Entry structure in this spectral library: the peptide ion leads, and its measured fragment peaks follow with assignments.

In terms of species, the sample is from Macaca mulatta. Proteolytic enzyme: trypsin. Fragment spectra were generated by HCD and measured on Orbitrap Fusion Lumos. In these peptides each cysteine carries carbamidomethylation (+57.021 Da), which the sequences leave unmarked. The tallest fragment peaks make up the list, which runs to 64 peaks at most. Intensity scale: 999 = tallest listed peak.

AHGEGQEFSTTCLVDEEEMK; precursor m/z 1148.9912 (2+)
157.780(67)
166.061(98)
168.065(105)
178.212(193)
181.108(222) a2
192.077(279)
204.086(149)
209.104(999) b2
225.470(88)
252.179(97)
266.125(347) b3
278.154(391) y2
292.887(102)
389.187(224) y3-H2O
395.168(304) b4
402.625(86)
407.196(180) y3
452.191(158) b5
469.215(132)
536.244(154) y4
563.900(94)
580.250(230) b6
665.283(468) y5
709.292(388) b7
780.310(534) y6
807.385(108)
856.363(380) b8
879.379(348) y7
943.392(180) b9
992.467(227) y8
1036.427(104) y18-NH3^2
1044.432(124) b10
1109.454(120)
1113.474(233) y19^2
1131.495(126)
1131.976(260)
1139.977(122) p-H2O^2
1140.482(272) p-NH3^2
1152.482(238) y9
1182.626(100)
1206.841(137)
1253.549(308) y10
1305.512(145) b12
1354.586(279) y11
1418.604(219) b13
1441.621(495) y12
1517.677(224) b14
1588.677(469) y13
1589.719(211)
1717.707(225)
1902.838(147)
Reliability: very strong

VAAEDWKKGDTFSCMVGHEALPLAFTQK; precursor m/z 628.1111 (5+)
171.113(112) b2
178.219(51)
183.149(99) internal LP-CO
191.118(39) internal AF-CO
211.144(52) internal LP
219.113(26) internal AF
230.114(56) internal TQ
242.150(33) b3
257.161(40) y2-H2O
258.145(69) y2-NH3
262.148(49) y4^2
275.171(69) y2
282.182(40) internal ALP
288.660(24) y5-H2O^2
376.220(252) y3
402.735(277) y7^2
447.222(48)
505.278(59) y4-H2O
523.288(403) y4
576.313(56) y5-H2O
577.304(26) y5-NH3
594.326(798) y5
600.303(23)
660.292(37)
664.645(40)
672.288(24)
673.973(75) b18^3
674.309(101) b18^3+i
674.829(25) b12^2
675.331(32) b12^2+i
683.966(78)
707.410(201) y6
707.651(111)
710.988(29)
711.667(25)
716.989(391) b19^3
721.668(26)
731.335(51)
734.665(31)
740.668(999) b20^3
742.869(28)
769.031(116)
771.419(28)
778.361(367) b21^3
798.360(28) b14^2
804.462(276) y7
810.714(56) b22^3
849.077(26)
864.395(28)
868.391(26)
925.414(47)
941.925(30) b17^2
989.923(29)
1010.446(23)
1010.952(37)
1025.444(80)
1060.959(32)
1075.474(24)
1081.985(51)
1082.487(84)
1110.495(163) b20^2
1118.003(35)
1153.533(25)
1167.037(162) b21^2
Reliability: very strong

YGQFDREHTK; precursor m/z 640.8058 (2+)
128.984(42)
129.102(249) y1-H2O
130.086(80) y1-NH3
131.273(35)
136.075(277) imm. Y
147.112(148) y1
172.420(47)
178.210(555)
178.229(52)
193.096(55) a2
221.092(84) b2
224.519(39)
230.149(121) y2-H2O
238.119(53)
239.114(56) internal HT
248.159(431) y2
263.939(41)
336.197(45)
349.149(180) b3
349.197(51)
385.220(135) y3
398.168(47)
501.313(86)
503.229(249)
517.225(281) b8^2
522.251(91) y8-NH3^2
530.764(111) y8^2
541.792(134)
544.745(69)
545.238(54)
545.739(136)
550.265(125) y9-H2O^2
553.746(106)
559.265(170) y9^2
562.235(117)
567.749(252) b9^2
576.756(121)
619.781(69)
621.571(66)
622.790(188)
625.325(65)
625.586(91)
625.825(78)
631.797(999) p-H2O^2
670.357(203) y5
768.360(54) y6-NH3
785.380(138) y6
868.399(58)
896.382(189) b7
898.374(67)
932.450(221) y7
934.471(59)
1005.450(119) a8
1033.444(449) b8
1090.470(87)
1117.515(167)
1134.496(64) b9
1152.506(121)
Reliability: very strong